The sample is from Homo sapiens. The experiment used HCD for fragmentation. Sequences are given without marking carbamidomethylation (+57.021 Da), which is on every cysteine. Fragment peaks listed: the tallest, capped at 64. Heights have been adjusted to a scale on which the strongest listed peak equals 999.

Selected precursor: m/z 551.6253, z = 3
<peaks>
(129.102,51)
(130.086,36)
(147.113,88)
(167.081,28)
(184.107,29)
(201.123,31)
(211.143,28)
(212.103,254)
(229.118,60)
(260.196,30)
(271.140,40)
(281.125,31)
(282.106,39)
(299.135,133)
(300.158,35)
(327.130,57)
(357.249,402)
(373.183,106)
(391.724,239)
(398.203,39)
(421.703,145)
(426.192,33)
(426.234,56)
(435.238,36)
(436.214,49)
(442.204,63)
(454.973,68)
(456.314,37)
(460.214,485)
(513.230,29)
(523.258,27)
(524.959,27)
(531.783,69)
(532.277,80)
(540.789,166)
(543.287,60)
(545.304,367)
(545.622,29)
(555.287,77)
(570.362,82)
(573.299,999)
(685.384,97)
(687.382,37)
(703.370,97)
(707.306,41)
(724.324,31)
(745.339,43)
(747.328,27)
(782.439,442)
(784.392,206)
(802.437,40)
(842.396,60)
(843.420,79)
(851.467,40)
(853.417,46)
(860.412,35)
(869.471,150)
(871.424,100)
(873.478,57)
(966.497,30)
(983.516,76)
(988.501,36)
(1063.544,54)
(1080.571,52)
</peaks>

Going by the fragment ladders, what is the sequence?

With a charge of 3+, the precursor at m/z 551.6253 amounts to 1651.854 Da as a neutral molecule.

Reading the y ions from the C-terminus, with water plus a proton (19.018) as the start:
y1 147.113: +128.095 = K
y2 260.196: +113.083 = L/I
y3 357.249: +97.053 = P
y4 456.314: +99.065 = V
y5 570.362: +114.048 = N
y6 685.384: +115.022 = D
y7 782.439: +97.055 = P
y8 869.471: +87.032 = S
y9 983.516: +114.045 = N
y10 1080.571: +97.055 = P
MH+ exceeds the last y ion by 572.29, corresponding to unidentified residues

For the b series, read from the N-terminus and start from a proton (1.007):
b 373.183: +372.176 = a gap consistent with W + W
b 460.214: +87.031 = S
b 573.299: +113.085 = L/I
b 784.392: +211.093 = tentatively N + P, order unknown
b 871.424: +87.032 = S

Partial sequence: [372.176]SLPNSPDNVPLK. Any L could be I.

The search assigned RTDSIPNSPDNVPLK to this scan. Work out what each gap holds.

372.176 Da is RTD, whose residues add up to 372.176.
Whole peptide: calculated 1651.853 Da, measured 1651.854.

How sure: 99%
Assignments:
m/z 129.10: y1-18
m/z 130.09: y1-17
m/z 147.11: y1
m/z 184.11: internal PN-28
m/z 201.12: internal SI
m/z 211.14: internal IP
m/z 212.10: internal PN
m/z 260.20: y2
m/z 281.13: internal PNS-18
m/z 299.14: internal PNS
m/z 327.13: internal PDN
m/z 357.25: y3
m/z 373.18: b3
m/z 391.72: y7^2
m/z 426.23: y8-18^2
m/z 435.24: y8^2
m/z 436.21: b8^2
m/z 442.20: b4-18
m/z 456.31: y4
m/z 460.21: b4
m/z 531.78: y10-18^2
m/z 532.28: y10-17^2
m/z 540.79: y10^2
m/z 545.30: a5
m/z 545.62: p-18^3
m/z 555.29: b5-18
m/z 570.36: y5
m/z 573.30: b5
m/z 685.38: y6
m/z 782.44: y7
m/z 784.39: b7
m/z 851.47: y8-18
m/z 853.42: b8-18
m/z 869.47: y8
m/z 871.42: b8
m/z 966.50: y9-17
m/z 983.52: y9
m/z 1063.54: y10-17
m/z 1080.57: y10